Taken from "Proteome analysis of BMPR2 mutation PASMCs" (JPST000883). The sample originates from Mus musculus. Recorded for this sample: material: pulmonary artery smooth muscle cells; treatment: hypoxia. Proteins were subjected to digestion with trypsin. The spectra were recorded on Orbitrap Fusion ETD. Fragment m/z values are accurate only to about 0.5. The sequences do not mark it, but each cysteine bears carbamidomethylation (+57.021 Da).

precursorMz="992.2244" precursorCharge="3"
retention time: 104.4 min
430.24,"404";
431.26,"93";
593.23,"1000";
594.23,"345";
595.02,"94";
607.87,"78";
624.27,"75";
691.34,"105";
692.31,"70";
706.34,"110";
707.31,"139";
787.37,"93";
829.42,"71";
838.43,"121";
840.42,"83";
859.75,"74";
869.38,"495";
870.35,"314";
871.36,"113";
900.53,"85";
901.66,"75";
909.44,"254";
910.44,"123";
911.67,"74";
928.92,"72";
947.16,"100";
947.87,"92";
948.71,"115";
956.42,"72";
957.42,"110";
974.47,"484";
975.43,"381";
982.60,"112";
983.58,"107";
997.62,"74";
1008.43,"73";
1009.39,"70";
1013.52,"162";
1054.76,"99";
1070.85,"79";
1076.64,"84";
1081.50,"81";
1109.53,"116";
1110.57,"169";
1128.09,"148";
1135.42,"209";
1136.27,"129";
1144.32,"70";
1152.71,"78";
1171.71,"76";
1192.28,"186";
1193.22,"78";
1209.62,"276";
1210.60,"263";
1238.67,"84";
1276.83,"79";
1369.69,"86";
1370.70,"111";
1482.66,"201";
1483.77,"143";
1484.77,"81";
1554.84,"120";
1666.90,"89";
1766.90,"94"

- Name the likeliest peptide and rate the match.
  * MLDFAIFAVTFLLALVGAVLYLYPASR: 99%

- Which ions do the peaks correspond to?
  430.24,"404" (y4);
431.26,"93" (y4 iso1);
593.23,"1000" (y5);
594.23,"345" (y5 iso1);
595.02,"94" (n/a);
607.87,"78" (n/a);
624.27,"75" (n/a);
691.34,"105" (b6);
692.31,"70" (n/a);
706.34,"110" (y6);
707.31,"139" (n/a);
787.37,"93" (n/a);
829.42,"71" (n/a);
838.43,"121" (b7);
840.42,"83" (n/a);
859.75,"74" (n/a);
869.38,"495" (y7);
870.35,"314" (y7 iso1);
871.36,"113" (n/a);
900.53,"85" (n/a);
901.66,"75" (n/a);
909.44,"254" (b8);
910.44,"123" (b8 iso1);
911.67,"74" (n/a);
928.92,"72" (n/a);
947.16,"100" (n/a);
947.87,"92" (b18 2+);
948.71,"115" (n/a);
956.42,"72" (n/a);
957.42,"110" (n/a);
974.47,"484" (n/a);
975.43,"381" (n/a);
982.60,"112" (y8);
983.58,"107" (n/a);
997.62,"74" (n/a);
1008.43,"73" (b9);
1009.39,"70" (n/a);
1013.52,"162" (n/a);
1054.76,"99" (n/a);
1070.85,"79" (n/a);
1076.64,"84" (n/a);
1081.50,"81" (y9 or a10);
1109.53,"116" (b10);
1110.57,"169" (n/a);
1128.09,"148" (n/a);
1135.42,"209" (b21 2+);
1136.27,"129" (n/a);
1144.32,"70" (n/a);
1152.71,"78" (y10);
1171.71,"76" (n/a);
1192.28,"186" (n/a);
1193.22,"78" (n/a);
1209.62,"276" (y11);
1210.60,"263" (y11 iso1);
1238.67,"84" (b11-H2O);
1276.83,"79" (n/a);
1369.69,"86" (b12);
1370.70,"111" (n/a);
1482.66,"201" (b13);
1483.77,"143" (b13 iso1);
1484.77,"81" (n/a);
1554.84,"120" (n/a);
1666.90,"89" (b15);
1766.90,"94" (n/a)

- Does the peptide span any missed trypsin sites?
  None.